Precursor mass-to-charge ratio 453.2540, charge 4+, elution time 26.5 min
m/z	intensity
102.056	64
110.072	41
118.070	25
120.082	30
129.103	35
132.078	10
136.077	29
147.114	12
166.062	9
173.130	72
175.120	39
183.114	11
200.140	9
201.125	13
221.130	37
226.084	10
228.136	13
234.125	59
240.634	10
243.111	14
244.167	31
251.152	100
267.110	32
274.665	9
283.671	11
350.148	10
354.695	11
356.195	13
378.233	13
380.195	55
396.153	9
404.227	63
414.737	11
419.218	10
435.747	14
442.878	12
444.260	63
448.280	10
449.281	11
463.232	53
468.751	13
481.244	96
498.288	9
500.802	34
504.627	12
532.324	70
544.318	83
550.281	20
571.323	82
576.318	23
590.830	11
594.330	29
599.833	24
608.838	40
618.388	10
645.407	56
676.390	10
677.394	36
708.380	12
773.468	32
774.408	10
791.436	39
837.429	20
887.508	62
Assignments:
y1 +R 175.120
y3 +TQ 404.227
y4 +K 532.324
y5 +L 645.407
y6 +Q 773.468
y7 +N 887.508
y7^2 444.260
y8^2 +I 500.802
y9^2 +S 544.318
y10^2 +E 608.838
b2 +IH 251.152
b3 +E 380.195
b4 +T 481.244
b5 +I 594.330
y6-H2O^2 378.233
y7-NH3^2 435.747
y10-H2O^2 599.833
b4-H2O 463.232
b5-H2O 576.318
internal SI-CO 173.130
internal SI-H2O 183.114
internal IN-CO 200.140
internal SI 201.125
internal IN 228.136
internal NQ 243.111
internal HE 267.110
internal INQ 356.195
Imm-E 102.056
Imm-H 110.072
Rank 1: IHETIESINQLKTQR
Confidence in the match: 99%
Modified residues: none; Chemical formula: C77H132N24O26; Monoisotopic mass: 1808.9745 Da; Error: +6.9 ppm; Share of listed intensity explained: 64%; Cleavages seen: 12 of 14; Precursor neutral mass: 1808.987 Da; Order taken from the database: I1-H2, T13-Q14

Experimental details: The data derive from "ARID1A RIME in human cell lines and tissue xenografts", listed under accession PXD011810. The specimen is from Homo sapiens. The study identifies chromatin-bound proteins interacting with ARID1A, BRG1 and estrogen receptor alpha in MCF7 breast cancer cells, and with estrogen receptor alpha in ER-positive patient-derived xenografts, using RIME (rapid immunoprecipitation mass spectrometry of endogenous proteins). IgG pull-downs serve as controls, and xenograft samples were quantified by TMT-multiplexed qPLEX-RIME. DSG and formaldehyde double crosslinking, chromatin isolation, antibody immunoprecipitation with Protein A Dynabeads, on-bead trypsin digestion, C18 cleanup; non-quantitative runs on Q Exactive HF with data-dependent top-10 HCD MS2. Experimental condition: treatment: BRG1 immunoprecipitation; extract: chromatin-bound proteins (RIME); method: Q Exactive HF, data-dependent MS2, label-free. Digestion protease: trypsin. Fragmentation | HCD.